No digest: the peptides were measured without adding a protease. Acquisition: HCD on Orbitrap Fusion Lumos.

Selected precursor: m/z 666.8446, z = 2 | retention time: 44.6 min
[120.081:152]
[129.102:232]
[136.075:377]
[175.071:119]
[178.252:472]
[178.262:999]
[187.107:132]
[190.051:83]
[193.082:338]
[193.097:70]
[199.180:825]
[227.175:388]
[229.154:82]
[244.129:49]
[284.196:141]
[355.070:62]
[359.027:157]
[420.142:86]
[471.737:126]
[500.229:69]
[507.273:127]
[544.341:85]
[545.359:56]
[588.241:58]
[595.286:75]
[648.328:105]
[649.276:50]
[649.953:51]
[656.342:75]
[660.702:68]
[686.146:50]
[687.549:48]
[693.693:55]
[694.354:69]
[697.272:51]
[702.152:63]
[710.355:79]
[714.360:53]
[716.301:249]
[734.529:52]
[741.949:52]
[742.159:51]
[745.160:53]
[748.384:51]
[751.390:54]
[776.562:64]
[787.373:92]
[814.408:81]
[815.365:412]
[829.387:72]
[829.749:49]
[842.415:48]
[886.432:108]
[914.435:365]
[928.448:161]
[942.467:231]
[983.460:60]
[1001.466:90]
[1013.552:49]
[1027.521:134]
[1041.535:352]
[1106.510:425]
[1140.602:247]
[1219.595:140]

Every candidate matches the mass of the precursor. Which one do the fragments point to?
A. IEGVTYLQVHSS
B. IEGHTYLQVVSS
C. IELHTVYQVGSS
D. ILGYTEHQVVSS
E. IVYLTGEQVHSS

Answer: D

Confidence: 99%
Assignments: 136.075 Imm-Y | 175.071 y2-H2O | 187.107 internal VS | 193.082 y2 | 199.180 a2 | 227.175 b2 | 284.196 b3 | 471.737 b8²⁺ | 814.408 b7 | 886.432 y8 | 942.467 b8 | 1041.535 b9 | 1106.510 y10 | 1140.602 b10 | 1219.595 y11